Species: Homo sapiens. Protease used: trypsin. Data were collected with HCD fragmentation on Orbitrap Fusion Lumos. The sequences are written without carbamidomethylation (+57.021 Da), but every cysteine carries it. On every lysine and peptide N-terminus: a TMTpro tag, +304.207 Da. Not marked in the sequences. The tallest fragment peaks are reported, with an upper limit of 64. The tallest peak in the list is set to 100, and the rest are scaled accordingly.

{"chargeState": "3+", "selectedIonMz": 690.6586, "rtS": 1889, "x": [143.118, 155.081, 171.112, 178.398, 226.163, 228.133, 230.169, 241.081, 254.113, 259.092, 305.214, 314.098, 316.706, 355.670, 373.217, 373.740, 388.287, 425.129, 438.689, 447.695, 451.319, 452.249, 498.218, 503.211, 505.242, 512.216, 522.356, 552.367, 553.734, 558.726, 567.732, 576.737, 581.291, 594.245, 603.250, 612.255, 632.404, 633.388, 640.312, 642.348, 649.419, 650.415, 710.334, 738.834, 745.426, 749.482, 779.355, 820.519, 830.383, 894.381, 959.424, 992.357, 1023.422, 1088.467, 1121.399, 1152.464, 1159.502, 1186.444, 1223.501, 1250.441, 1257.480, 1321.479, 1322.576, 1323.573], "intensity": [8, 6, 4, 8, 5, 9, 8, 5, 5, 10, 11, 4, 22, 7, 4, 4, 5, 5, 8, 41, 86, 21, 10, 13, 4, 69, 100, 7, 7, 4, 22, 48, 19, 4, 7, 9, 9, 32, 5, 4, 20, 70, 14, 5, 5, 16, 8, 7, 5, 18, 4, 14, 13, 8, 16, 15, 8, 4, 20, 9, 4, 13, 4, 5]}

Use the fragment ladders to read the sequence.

Precursor: m/z 690.6586; charge: 3+; neutral mass: 2068.954 Da.

y-ion ladder, read starting at the C-terminus, from H2O plus a proton (19.018):
y1 451.319: +432.301 = K(+304.21)
y2 522.356: +71.037 = A
y3 650.415: +128.059 = Q
y4 749.482: +99.067 = V
y5 820.519: +71.037 = A
Between the last y ion and the whole peptide (MH+): 1249.44 = residues not identified by this step

The b series is read from the N-terminus and starts from a proton (1.007):
b1 452.249: +451.242 = M(+15.99) with the terminal +304.21
b2 581.291: +129.042 = E
b3 710.334: +129.043 = E
b(n) 992.357: +282.023 = residues not identified by this step
b(n) 1121.399: +129.042 = E
b(n) 1250.441: +129.042 = E
b(n) 1321.479: +71.038 = A

From these steps alone: M(+15.99)EE[gap 282.023]EEAVQAK.

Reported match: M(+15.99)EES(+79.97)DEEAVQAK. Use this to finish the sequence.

S(+79.97)D weighs 282.025, for the gap of 282.023.
Calculated mass 2068.952 Da; observed 2068.954 Da.

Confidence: 99%
Matched peaks:
m/z 451.32: y(1)+
m/z 226.16: y(1)++
m/z 522.36: y(2)+
m/z 650.42: y(3)+
m/z 749.48: y(4)+
m/z 820.52: y(5)+
m/z 452.25: b(1)+
m/z 581.29: b(2)+
m/z 710.33: b(3)+
m/z 992.36: b(5)+
m/z 1121.40: b(6)+
m/z 1250.44: b(7)+
m/z 1321.48: b(8)+
m/z 632.40: y(3)-H2O+
m/z 633.39: y(3)-NH3+
m/z 779.36: b(4)-H3PO4+
m/z 894.38: b(5)-H3PO4+
m/z 1023.42: b(6)-H3PO4+
m/z 1152.46: b(7)-H3PO4+
m/z 1186.44: b(7)-CH4SO+
m/z 1223.50: b(8)-H3PO4+
m/z 1257.48: b(8)-CH4SO+
m/z 1322.58: b(9)-H3PO4+
m/z 143.12: int(AV-CO)
m/z 171.11: int(AV)
m/z 228.13: int(VQ)
m/z 241.08: int(EE-H2O)
m/z 259.09: int(EE)
m/z 305.21: cleaved tag
m/z 1323.57: b(9)-H3PO4+ 13C